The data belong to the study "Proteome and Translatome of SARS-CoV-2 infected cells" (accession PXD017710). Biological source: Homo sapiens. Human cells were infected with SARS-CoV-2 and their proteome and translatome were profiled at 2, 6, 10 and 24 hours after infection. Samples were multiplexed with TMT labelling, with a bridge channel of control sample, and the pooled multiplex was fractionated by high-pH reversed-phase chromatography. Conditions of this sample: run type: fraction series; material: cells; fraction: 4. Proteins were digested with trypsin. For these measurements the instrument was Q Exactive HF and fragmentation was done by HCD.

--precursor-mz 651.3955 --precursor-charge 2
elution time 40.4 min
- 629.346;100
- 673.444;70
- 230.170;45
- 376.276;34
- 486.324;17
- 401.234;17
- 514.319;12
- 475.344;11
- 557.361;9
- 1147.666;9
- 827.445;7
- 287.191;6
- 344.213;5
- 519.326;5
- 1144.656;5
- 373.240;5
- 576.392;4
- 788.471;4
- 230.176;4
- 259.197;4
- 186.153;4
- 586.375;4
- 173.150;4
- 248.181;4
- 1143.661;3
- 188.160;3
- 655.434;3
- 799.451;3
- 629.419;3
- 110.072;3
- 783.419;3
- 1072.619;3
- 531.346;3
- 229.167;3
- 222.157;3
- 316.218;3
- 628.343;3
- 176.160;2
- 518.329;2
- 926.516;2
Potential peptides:
#1 (+229.16)-GGGIDPTVK(+229.16) | 0.99
Mods: a TMT 6/10/11-plex tag on the N-terminus and a TMT 6/10/11-plex tag on K9; Formula: C52[13C]8H102N12[15N]2O17; Precursor mass error: +0.6 ppm; Explained intensity: 81%; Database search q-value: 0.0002; Species: Homo sapiens; Observed mass: 1300.776 Da
Fragment assignments: y(1) (376.28); y(2) (475.34); y(3) (576.39); y(4) (673.44); y(5) (788.47); b(1) (287.19); b(2) (344.21); b(3) (401.23); b(4) (514.32); b(5) (629.35); b(7) (827.45); b(8) (926.52); y(4)-H2O (655.43); a(1) (259.20); a(2) (316.22); a(3) (373.24); a(4) (486.32); a(7) (799.45); tag ion (230.17)